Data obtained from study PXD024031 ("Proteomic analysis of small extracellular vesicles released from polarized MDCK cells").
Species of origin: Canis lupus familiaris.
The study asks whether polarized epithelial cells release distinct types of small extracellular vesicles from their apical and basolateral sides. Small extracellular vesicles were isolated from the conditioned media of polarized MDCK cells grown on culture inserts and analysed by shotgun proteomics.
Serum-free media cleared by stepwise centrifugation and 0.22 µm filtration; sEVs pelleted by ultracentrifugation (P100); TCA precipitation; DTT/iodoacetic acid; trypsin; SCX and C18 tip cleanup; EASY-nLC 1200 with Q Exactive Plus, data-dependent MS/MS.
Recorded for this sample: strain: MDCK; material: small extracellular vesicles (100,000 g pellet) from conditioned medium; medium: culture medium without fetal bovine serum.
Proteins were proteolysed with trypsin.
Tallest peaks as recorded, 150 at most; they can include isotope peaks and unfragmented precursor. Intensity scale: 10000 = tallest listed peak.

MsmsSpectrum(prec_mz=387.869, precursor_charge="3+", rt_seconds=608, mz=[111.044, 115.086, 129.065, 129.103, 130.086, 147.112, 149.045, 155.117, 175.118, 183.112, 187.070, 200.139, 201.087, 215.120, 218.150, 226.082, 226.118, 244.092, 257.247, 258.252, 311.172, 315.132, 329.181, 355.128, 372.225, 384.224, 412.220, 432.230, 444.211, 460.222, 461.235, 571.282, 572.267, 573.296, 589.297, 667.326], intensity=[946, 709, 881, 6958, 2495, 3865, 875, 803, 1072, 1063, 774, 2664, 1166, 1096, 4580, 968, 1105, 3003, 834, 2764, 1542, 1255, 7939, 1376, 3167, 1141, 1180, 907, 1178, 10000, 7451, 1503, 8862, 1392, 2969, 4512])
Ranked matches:
* KAEMLQNEAK	0.99
Backbone bonds with an ion: 7 of 9 | Order not fixed by the main ion series: K1-A2, N7-E8
Ions assigned:
y1-H2O	129.10
y1-NH3	130.09
y1	147.11
b2-NH3	183.11
b2	200.14
internal-AE	201.09
y2	218.15
internal-NE-H2O	226.08
internal-NE	244.09
b3-H2O	311.17
internal-NEA	315.13
b3	329.18
a4	432.23
y4-NH3	444.21
b4	460.22
y4	461.24
y5-H2O	571.28
y5-NH3	572.27
y5	589.30